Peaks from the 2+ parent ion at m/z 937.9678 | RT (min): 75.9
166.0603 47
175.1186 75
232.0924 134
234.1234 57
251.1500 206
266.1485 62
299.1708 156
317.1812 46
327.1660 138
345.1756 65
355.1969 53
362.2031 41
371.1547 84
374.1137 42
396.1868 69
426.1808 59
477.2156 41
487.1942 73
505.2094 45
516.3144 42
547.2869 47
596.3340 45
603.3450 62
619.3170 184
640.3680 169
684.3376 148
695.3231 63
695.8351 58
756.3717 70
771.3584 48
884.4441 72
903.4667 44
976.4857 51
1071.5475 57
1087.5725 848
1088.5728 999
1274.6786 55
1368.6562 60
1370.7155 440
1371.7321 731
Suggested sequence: SGSLC[+57.0215]PSVPSNSVSQLQK (prob. 90%)
PTMs: carbamidomethylation on C5 | Chemical formula: C77H131N23O29S | Theoretical neutral mass: 1873.9204 Da | Protein match: Villin-like protein (Vill, Q91YD6) | Location: 232-249 | Order not fixed by the main ion series: S1-S3, P6-V8, P9-V13, Q15-K18
Assignments:
166.0603 47 ?
175.1186 75 ?
232.0924 134 b3
234.1234 57 ?
251.1500 206 ?
266.1485 62 ?
299.1708 156 ?
317.1812 46 a4
327.1660 138 b4-H2O
345.1756 65 b4
355.1969 53 ?
362.2031 41 ?
371.1547 84 ?
374.1137 42 ?
396.1868 69 ?
426.1808 59 ?
477.2156 41 a5
487.1942 73 b5-H2O
505.2094 45 b5
516.3144 42 y4
547.2869 47 ?
596.3340 45 ?
603.3450 62 y5
619.3170 184 ?
640.3680 169 ?
684.3376 148 ?
695.3231 63 ?
695.8351 58 ?
756.3717 70 ?
771.3584 48 ?
884.4441 72 ?
903.4667 44 ?
976.4857 51 ?
1071.5475 57 ?
1087.5725 848 y10
1088.5728 999 y10 isotope
1274.6786 55 ?
1368.6562 60 ?
1370.7155 440 y13
1371.7321 731 ?

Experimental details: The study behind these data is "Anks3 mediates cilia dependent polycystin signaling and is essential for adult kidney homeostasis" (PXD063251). Sample origin: Mus musculus. The peptides come from proteins digested with trypsin. The data come from Q Exactive Plus.